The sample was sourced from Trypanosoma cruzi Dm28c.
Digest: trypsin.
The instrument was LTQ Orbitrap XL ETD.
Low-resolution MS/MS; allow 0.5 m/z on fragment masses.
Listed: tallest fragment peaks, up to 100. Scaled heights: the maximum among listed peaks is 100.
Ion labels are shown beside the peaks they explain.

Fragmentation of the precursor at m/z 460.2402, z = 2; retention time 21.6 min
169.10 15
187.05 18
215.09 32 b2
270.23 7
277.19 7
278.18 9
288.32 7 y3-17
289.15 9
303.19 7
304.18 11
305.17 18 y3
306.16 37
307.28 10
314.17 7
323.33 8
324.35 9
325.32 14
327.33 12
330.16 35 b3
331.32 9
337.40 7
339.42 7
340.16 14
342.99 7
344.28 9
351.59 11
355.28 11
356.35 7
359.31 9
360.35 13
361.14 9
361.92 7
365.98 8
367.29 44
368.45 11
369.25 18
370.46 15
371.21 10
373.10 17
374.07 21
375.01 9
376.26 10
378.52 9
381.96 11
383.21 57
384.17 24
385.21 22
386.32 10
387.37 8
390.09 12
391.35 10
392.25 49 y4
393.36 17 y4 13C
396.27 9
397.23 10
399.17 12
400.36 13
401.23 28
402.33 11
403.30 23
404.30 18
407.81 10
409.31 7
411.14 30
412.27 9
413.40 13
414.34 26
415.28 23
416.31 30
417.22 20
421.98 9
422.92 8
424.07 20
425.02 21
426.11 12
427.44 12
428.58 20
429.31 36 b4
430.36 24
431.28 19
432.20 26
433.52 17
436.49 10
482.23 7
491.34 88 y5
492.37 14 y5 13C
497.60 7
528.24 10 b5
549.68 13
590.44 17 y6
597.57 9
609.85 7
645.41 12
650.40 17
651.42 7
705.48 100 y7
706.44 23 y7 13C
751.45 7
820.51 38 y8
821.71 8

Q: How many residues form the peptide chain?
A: 9 residues long.

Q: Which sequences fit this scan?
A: VDDVVSGTK [99%]